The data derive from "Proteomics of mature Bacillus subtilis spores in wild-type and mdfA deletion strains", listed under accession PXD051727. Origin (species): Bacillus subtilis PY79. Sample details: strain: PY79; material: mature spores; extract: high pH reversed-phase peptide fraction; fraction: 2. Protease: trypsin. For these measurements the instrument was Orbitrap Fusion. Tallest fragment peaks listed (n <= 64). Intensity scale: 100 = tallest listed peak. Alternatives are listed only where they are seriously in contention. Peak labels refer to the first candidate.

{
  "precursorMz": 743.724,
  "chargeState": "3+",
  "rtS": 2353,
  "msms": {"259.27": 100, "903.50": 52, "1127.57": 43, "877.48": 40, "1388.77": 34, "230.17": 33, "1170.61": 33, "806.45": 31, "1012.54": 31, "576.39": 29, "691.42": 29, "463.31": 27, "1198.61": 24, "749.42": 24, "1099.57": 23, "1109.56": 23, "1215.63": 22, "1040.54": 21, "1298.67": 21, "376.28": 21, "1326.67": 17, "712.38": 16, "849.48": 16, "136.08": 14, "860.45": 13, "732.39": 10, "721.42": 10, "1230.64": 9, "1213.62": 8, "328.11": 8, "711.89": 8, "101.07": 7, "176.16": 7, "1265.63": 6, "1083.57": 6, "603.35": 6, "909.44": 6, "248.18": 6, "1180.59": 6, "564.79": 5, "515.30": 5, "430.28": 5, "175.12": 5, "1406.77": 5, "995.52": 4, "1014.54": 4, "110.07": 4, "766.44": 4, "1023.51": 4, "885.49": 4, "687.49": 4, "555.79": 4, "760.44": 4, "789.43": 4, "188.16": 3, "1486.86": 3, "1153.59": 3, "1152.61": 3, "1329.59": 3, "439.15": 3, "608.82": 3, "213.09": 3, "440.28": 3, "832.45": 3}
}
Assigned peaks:
- 376.28: y(1)+
- 463.31: y(2)+
- 576.39: y(3)+
- 691.42: y(4)+
- 806.45: y(5)+
- 903.50: y(6)+
- 749.42: b(4)+
- 877.48: b(5)+
- 1040.54: b(6)+
- 1127.57: b(7)+
- 1198.61: b(8)+
- 1326.67: b(9)+
- 885.49: y(6)-H2O+
- 1014.54: y(7)-NH3+
- 440.28: b(2)-NH3+
- 603.35: b(3)-NH3+
- 732.39: b(4)-NH3+
- 860.45: b(5)-NH3+
- 1023.51: b(6)-NH3+
- 1109.56: b(7)-H2O+
- 1180.59: b(8)-H2O+
- 721.42: a(4)+
- 849.48: a(5)+
- 1012.54: a(6)+
- 1099.57: a(7)+
- 1170.61: a(8)+
- 1298.67: a(9)+
- 213.09: internal-PD
- 328.11: internal-PDD
- 101.07: Imm-Q
- 136.08: Imm-Y
- 230.17: intact tag
Leading candidate: (tmt)-RAYEQYSAQPDDLSK(tmt) (99%)
Modifications: a TMT 6/10/11-plex tag on the N-terminus and a TMT 6/10/11-plex tag on K15
Molecular formula: C92[13C]8H155N23[15N]2O32
Intensity explained: 67%
Bonds covered: 11 of 14
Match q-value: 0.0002
Species: Bacillus subtilis
Measured neutral mass: 2228.150 Da
Order not fixed by the main ion series: R1-E4